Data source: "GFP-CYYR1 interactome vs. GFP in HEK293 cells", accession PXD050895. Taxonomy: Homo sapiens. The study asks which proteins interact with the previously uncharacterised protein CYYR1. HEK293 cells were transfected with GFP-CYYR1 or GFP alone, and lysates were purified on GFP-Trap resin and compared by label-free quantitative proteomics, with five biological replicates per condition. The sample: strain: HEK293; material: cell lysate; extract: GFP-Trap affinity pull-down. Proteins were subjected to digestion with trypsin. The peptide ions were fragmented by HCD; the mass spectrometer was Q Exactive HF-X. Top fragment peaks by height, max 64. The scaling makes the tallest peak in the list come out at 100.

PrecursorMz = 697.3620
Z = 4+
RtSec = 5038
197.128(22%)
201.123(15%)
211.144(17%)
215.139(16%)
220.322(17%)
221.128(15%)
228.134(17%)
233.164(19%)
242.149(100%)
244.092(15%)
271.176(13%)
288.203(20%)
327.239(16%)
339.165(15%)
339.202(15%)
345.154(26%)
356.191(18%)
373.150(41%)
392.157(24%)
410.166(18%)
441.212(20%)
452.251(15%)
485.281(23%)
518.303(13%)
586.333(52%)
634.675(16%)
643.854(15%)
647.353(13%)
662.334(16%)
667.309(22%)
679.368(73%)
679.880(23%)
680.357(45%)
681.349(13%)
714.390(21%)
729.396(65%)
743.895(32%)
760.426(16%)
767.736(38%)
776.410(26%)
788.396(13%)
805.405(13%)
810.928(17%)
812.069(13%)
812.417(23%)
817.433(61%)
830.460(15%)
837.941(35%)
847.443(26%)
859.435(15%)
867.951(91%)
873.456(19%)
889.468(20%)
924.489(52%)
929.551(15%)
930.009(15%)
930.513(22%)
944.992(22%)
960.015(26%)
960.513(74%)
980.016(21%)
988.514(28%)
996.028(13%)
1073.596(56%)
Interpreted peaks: 810.928 [y13^2], 924.489 [y15^2], 988.514 [y16^2], 729.396 [y18^3], 767.736 [y19^3], 373.150 [b3], 980.016 [y16-17^2], 345.154 [a3]
Peptide matches:
#1 [Gln->pyro-Glu]-QNFIDPLQNLCEKDLKEIQHHLK (prob. 90%)
Modified residues: cyclisation to pyroglutamate on the N-terminus; Calculated monoisotopic mass: 2785.4221 Da; Share of listed intensity explained: 17%; Backbone bonds with an ion: 6 of 22; From protein: Endophilin-A2 (SH3GL1, Q99961); Species: Homo sapiens; Precursor neutral mass: 2785.419 Da; Stretches of unproven order: Q1-F3, P6-L7, N9-L10, C11-K23
Probably co-isolated: VAALTFEANVLAELEKSGAR (3+), giving 242.149 [b3], 518.303 [y5], 760.426 [y7], 889.468 [y8], 960.513 [y9], 1073.596 [y10]